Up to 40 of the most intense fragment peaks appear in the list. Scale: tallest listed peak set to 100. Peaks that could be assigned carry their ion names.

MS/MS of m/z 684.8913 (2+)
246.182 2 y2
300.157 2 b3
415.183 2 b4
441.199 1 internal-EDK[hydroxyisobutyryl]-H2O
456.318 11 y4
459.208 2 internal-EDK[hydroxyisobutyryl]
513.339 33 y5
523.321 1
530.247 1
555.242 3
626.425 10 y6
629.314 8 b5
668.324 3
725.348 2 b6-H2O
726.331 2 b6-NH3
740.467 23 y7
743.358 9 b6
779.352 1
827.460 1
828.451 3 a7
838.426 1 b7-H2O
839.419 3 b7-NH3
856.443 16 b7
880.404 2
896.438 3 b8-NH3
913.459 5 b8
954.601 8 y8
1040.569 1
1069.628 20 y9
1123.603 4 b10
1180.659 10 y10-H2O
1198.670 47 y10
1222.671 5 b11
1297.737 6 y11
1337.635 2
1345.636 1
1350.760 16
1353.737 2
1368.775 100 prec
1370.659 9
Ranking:
* AVEDK[hydroxyisobutyryl]NIGPLVK (0.90)
PTMs: hydroxyisobutyrylation on K5
Chemical formula: C61H105N15O20
Error: +1.5 ppm
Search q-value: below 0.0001
From protein: NADH-ubiquinone oxidoreductase 75 kDa subunit, mitochondrial (Ndufs1, Q91VD9)
Organism: Mus musculus

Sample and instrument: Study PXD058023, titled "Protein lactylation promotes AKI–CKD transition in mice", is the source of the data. Source organism: Mus musculus. Sample details: material: kidney. Enzyme: trypsin. Instrument for these spectra: timsTOF Pro. Fragment peaks have been charge-reduced to 1+ wherever their charge could be determined.